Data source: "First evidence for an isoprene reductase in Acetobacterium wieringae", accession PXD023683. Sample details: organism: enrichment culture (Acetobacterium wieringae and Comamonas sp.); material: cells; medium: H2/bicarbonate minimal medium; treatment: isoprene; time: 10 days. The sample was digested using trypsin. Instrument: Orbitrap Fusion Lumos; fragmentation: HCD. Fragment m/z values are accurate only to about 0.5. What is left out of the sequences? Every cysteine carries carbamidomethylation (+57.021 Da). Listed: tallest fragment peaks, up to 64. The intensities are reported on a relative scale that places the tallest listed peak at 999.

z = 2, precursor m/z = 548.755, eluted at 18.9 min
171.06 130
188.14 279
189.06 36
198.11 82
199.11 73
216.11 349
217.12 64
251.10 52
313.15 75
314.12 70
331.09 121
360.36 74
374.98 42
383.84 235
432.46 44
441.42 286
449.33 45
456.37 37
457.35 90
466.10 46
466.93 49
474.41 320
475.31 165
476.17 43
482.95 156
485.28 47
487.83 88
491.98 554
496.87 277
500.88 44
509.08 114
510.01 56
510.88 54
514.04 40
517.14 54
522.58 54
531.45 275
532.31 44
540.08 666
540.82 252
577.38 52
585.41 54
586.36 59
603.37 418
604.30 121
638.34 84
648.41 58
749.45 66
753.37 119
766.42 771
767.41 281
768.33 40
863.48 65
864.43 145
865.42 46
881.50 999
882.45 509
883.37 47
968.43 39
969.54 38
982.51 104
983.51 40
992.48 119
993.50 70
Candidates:
  NTDYENGRK 99%
Modifications: none; Explained intensity: 70%; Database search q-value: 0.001; Observed mass: 1095.495 Da
Assigned peaks: y3 +GRK = 360.36, y4 +N = 474.41, y5 +E = 603.37, y6 +Y = 766.42, y6²⁺ = 383.84, y7 +D = 881.50, y7²⁺ = 441.42, y8 +T = 982.51, y8²⁺ = 491.98, b2 +NT = 216.11, b3 +D = 331.09, y4-NH3 = 457.35, y5-H2O = 585.41, y5-NH3 = 586.36, y6-NH3 = 749.45, y7-H2O = 863.48, y7-NH3 = 864.43, y8-H2O²⁺ = 482.95, b2-H2O = 198.11, b3-H2O = 313.15, a2 = 188.14, prec-H2O²⁺ = 540.08, y5+i = 604.30, y6+i = 767.41, y7-NH3+i = 865.42, y7+i = 882.45, y8+i = 983.51